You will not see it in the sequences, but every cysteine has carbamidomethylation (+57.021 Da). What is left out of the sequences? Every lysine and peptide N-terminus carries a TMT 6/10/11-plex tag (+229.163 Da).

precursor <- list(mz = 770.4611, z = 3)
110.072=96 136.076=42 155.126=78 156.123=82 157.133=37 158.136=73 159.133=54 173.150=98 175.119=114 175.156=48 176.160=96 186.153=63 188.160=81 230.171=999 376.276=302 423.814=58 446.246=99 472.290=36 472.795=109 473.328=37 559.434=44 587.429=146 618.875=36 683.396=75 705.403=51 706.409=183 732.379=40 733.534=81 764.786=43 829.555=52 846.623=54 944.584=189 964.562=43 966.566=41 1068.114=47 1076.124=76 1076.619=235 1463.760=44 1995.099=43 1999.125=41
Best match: KLEDECTELKK
Assignment confidence: confident
PTMs: only the fixed ones; Chemical formula: C90[13C]16H181N19[15N]4O30S; Theoretical neutral mass: 2308.3484 Da; Precursor mass error: +5.7 ppm; Matched intensity: 55%; Bonds covered: 7 of 10; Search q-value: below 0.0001; Protein match: Myosin-7B (Myh7b, A2AQP0); Location: 949-959; Species: Mus musculus; Measured neutral mass: 2308.361 Da
Fragment ions: 230.171 whole tag; 376.276 y1; 423.814 y3^2; 472.795 b4^2; 559.434 a1; 587.429 b1; 618.875 y6^2; 683.396 y7^2; 732.379 b8^2; 733.534 y2; 764.786 precursor-NH3^3; 829.555 b3; 846.623 y3; 944.584 b4; 1463.760 b8

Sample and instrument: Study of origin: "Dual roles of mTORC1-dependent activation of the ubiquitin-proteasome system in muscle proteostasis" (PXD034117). Taxonomy: Mus musculus. Sample conditions: material: skeletal muscle. Digestion enzyme: trypsin. The mass spectrometer used for acquisition was Q Exactive HF.